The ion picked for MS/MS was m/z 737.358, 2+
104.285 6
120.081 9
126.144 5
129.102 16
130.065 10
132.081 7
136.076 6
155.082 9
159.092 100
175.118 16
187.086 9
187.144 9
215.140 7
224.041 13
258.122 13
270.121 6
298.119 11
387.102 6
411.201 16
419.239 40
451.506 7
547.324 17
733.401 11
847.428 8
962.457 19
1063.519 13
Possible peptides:
1. [-17.0265]-QWLTDNGEKPFR, probability 99%
Calculated monoisotopic mass: 1472.7048 Da
Explained intensity: 68%
Protein: Probable dual-specificity RNA methyltransferase RlmN (rlmN, O34617)
Location: 30-41
Taxon: Bacillus subtilis
Residues the ladder does not order: Q1-W2, G7-K9, P10-F11
Marked peaks: 120.081 = F immonium; 159.092 = W immonium; 175.118 = y1; 187.144 = int. LT-CO; 215.140 = int. LT; 270.121 = a2; 298.119 = b2; 411.201 = b3; 419.239 = y3; 733.401 = y6; 847.428 = y7; 962.457 = y8; 1063.519 = y9

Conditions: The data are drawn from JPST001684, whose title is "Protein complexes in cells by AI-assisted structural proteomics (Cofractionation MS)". Organism of origin: Bacillus subtilis subsp. subtilis str. 168. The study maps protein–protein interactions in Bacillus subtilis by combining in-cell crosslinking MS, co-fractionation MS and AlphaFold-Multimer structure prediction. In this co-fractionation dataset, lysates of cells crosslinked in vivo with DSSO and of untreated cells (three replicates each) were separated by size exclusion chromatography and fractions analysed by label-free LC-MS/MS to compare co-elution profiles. Experimental condition: strain: 168. The digestion used trypsin. Instrument = Q Exactive.